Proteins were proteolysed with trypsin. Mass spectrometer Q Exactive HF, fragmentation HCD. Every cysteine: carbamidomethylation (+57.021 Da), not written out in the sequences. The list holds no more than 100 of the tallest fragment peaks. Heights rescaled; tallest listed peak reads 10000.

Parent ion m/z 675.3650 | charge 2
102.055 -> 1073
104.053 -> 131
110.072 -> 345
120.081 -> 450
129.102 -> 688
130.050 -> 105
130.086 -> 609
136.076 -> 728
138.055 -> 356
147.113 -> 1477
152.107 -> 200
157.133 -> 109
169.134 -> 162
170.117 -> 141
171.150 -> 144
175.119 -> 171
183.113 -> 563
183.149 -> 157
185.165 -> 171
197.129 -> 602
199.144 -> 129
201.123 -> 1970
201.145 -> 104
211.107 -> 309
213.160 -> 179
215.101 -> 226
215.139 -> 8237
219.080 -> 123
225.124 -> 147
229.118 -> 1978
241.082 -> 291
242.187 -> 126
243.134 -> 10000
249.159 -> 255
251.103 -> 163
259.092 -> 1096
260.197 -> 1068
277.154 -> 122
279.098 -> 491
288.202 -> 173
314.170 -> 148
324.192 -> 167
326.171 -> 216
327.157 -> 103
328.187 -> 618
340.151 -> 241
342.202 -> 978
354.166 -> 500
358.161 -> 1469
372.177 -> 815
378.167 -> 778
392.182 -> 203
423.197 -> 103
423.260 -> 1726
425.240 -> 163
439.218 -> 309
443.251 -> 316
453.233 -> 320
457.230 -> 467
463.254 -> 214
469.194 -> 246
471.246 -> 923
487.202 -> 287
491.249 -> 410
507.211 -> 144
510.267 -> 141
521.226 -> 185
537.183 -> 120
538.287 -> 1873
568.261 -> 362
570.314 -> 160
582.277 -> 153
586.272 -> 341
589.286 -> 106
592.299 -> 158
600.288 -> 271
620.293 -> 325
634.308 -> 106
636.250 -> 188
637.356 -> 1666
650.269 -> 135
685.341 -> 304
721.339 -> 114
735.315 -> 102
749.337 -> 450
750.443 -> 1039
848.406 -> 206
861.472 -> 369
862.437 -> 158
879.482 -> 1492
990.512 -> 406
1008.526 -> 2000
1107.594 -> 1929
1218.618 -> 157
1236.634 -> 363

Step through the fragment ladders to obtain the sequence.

The precursor m/z of 675.3650 at charge 2+ translates to a neutral mass of 1348.715 Da.

y ions: C-terminus first, starting mass water plus a proton (19.018):
y1 147.113: +128.095 = K
y2 260.197: +113.084 = L/I
y3 423.260: +163.063 = Y
y4 538.287: +115.027 = D
y5 637.356: +99.069 = V
y6 750.443: +113.087 = L/I
y7 879.482: +129.039 = E
y8 1008.526: +129.044 = E
y9 1107.594: +99.068 = V
y10 1236.634: +129.040 = E
The gap from the last y ion to the whole peptide (MH+) is 113.09, which corresponds to L/I

For the b series, read from the N-terminus and start from a proton (1.007):
b2 243.134: +242.127 = possibly E + L/I, or K + N (order not shown)
b3 342.202: +99.068 = V
b4 471.246: +129.044 = E
b5 600.288: +129.042 = E

The spectrum matches LEVEEIVDYLK, whose calculated mass is 1348.713 Da. These steps cannot tell L from I.

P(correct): 99%
Fragment ions: 102.055 imm E, 129.102 y1-18, 130.086 y1-17, 136.076 imm Y, 147.113 y1, 185.165 int(IV-28), 201.123 int(EV-28), 211.107 int(EV-18), 213.160 int(IV), 215.101 int(VD), 215.139 a2, 225.124 b2-18, 229.118 int(EV), 241.082 int(EE-18), 242.187 y2-18, 243.134 b2, 249.159 int(YL-28), 251.103 int(DY-28), 259.092 int(EE), 260.197 y2, 277.154 int(YL), 279.098 int(DY), 324.192 b3-18, 328.187 int(IVD), 340.151 int(EVE-18), 342.202 b3, 354.166 int(EEI-18), 358.161 int(EVE), 372.177 int(EEI), 378.167 int(VDY), 392.182 int(DYL), 423.260 y3, 443.251 a4, 453.233 b4-18, 457.230 int(EIVD), 471.246 b4, 487.202 int(EVEE), 491.249 int(IVDY), 538.287 y4, 582.277 b5-18, 600.288 b5, 637.356 y5, 750.443 y6, 861.472 y7-18, 879.482 y7, 990.512 y8-18, 1008.526 y8, 1107.594 y9, 1218.618 y10-18, 1236.634 y10